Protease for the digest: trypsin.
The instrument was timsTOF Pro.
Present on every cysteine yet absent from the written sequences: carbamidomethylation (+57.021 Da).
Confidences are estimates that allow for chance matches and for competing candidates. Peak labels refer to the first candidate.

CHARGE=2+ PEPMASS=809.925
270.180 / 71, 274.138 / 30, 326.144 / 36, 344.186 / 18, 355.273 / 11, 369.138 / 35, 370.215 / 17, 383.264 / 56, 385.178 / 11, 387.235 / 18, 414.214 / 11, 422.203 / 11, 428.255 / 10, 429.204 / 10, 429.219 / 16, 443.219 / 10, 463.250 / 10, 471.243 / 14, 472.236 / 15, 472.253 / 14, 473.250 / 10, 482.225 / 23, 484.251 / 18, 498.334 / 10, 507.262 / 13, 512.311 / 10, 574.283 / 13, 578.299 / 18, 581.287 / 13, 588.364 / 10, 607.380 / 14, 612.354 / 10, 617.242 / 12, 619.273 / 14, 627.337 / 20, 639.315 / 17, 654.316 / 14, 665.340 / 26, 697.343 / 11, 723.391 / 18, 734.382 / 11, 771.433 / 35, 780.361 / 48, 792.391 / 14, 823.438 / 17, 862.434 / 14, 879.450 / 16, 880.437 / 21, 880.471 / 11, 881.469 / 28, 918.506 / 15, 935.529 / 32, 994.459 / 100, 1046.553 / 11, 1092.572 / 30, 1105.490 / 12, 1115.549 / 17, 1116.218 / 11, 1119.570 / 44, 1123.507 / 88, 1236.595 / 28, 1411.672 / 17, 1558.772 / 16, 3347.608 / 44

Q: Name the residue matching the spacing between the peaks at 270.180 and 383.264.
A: That is a gap of 113.084, so it matches leucine or isoleucine (L/I) (residue mass 113.084).

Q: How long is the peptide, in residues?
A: Number of residues: 15.

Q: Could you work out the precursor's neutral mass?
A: By the relation M = (m/z − 1.00728) × 2, M is 1617.835 Da.

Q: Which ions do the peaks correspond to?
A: {"y4": 507.26, "y5": 578.30, "y6": 665.34, "y7": 780.36, "y9": 994.46, "y10": 1123.51, "y11": 1236.60, "b3": 270.18, "b4": 383.26, "y10-H2O": 1105.49, "b6-H2O": 607.38, "internal LLED": 471.24}

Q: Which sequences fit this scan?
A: AVVLLEDVDSAFQGR - 99%

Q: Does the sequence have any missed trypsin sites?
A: Zero.

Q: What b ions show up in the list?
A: b3 and b4.

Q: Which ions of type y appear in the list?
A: y4, y5, y6, y7, y9, y10 and y11.